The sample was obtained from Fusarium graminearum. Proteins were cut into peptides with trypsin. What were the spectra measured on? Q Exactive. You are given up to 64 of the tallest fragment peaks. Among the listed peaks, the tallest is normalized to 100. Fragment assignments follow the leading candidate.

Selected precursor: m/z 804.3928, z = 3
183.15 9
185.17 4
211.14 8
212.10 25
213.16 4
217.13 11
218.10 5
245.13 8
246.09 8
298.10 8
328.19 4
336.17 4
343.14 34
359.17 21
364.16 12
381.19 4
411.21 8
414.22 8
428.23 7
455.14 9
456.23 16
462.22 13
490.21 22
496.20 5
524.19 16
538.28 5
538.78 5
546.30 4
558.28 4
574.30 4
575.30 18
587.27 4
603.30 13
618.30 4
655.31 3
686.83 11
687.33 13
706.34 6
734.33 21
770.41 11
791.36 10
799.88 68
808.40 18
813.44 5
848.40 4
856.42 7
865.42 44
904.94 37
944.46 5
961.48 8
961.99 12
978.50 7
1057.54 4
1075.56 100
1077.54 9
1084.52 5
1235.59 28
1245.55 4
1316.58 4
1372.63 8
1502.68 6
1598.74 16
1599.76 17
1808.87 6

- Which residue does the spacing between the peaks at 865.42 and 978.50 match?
  Taking the difference yields 113.08, in agreement with leucine or isoleucine (L/I), residue mass 113.08.

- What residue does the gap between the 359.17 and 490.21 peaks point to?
  For a gap of 131.04, the match is methionine (M), with residue mass 131.04.

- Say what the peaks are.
  808.40 (y7), 865.42 (y8 +G), 978.50 (y9 +I), 1075.56 (y10 +P), 538.28 (y10 2+), 1235.59 (y11 +C(+57.02)), 618.30 (y11 2+), 686.83 (y12 2+ +H), 1598.74 (y14 +PE), 799.88 (y14 2+), 856.42 (y15 2+ +I), 1808.87 (y16 +P), 904.94 (y16 2+), 961.48 (y17 2+ +I), 245.13 (b2 +FP), 359.17 (b3 +N), 490.21 (b4 +M), 603.30 (b5 +I), 813.44 (b7 +PI), 791.36 (y7-NH3), 848.40 (y8-NH3), 1057.54 (y10-H2O), 217.13 (a2), 462.22 (a4), 575.30 (a5), 183.15 (internal-IP-CO), 211.14 (internal-IP), 212.10 (internal-PN), 218.10 (internal-NM-CO), 246.09 (internal-NM), 298.10 (internal-HC(+57.02)), 343.14 (internal-PNM), 364.16 (internal-PEH), 456.23 (internal-PNMI), 524.19 (internal-PEHC(+57.02)), 574.30 (internal-PIPEH), 734.33 (internal-PIPEHC(+57.02)), 538.78 (y10 2+ iso1), 687.33 (y12 2+ iso1), 961.99 (y17 2+ iso1), 1599.76 (y14 iso1)

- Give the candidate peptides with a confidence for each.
  FPNMIPIPEHC(+57.02)PIGPTNTYGR (prob. 99%)

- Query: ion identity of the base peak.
  The peak at m/z 1075.56 is the ion y10, which here means the last 10 residues (PIGPTNTYGR), charge 1+.

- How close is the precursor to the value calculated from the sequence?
  m/z (calc) = 804.3927; error = +0.2 ppm.